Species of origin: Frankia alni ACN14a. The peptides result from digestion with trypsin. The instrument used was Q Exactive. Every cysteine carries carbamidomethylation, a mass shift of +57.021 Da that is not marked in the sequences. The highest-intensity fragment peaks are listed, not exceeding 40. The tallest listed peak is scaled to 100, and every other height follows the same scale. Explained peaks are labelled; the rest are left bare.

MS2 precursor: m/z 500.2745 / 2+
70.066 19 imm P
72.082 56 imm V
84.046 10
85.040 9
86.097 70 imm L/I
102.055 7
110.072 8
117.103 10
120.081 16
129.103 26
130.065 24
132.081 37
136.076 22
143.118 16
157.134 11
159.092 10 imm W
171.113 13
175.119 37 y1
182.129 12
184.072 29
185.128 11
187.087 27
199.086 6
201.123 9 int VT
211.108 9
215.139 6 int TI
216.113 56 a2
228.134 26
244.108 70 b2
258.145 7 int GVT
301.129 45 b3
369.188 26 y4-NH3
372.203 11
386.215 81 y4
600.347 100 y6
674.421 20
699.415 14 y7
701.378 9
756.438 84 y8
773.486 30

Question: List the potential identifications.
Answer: {"GWGVTIPGGR": "confident"}